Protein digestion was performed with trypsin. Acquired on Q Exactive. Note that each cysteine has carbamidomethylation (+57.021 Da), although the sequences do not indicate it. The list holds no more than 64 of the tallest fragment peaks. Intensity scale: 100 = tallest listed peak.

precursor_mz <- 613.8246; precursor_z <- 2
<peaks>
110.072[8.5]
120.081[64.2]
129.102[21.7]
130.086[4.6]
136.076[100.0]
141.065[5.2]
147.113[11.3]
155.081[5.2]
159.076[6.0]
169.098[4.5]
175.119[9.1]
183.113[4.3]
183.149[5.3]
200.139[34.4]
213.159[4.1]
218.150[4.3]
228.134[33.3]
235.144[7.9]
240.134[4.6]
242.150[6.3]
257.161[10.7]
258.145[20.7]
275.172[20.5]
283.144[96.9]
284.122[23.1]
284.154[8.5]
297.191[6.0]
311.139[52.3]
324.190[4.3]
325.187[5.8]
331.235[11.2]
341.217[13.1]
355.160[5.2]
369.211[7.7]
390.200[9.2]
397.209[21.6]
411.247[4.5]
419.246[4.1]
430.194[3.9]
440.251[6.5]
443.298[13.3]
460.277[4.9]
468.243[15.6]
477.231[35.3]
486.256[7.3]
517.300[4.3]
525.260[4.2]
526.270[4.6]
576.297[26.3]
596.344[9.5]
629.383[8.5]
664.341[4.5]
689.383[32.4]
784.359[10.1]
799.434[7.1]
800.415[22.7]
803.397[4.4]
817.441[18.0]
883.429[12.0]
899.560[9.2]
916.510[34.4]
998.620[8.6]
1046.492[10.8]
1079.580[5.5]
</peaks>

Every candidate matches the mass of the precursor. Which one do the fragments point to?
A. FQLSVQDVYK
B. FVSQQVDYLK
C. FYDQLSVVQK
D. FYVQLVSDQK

Selected: D, FYVQLVSDQK. The b and y ion matches total 2 for A, 2 for B, 5 for C and 10 for D.

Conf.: 0.99
Ion assignments:
mz,ion
147.113,y1
275.172,y2
390.200,y3
477.231,y4
576.297,y5
689.383,y6
817.441,y7
916.510,y8
1079.580,y9
311.139,b2
129.102,y1-H2O
130.086,y1-NH3
257.161,y2-H2O
258.145,y2-NH3
799.434,y7-H2O
800.415,y7-NH3
283.144,a2
200.139,int. VQ-CO
213.159,int. LV
228.134,int. VQ
242.150,int. QL
341.217,int. VQL
430.194,int. VSDQ
120.081,F immonium
136.076,Y immonium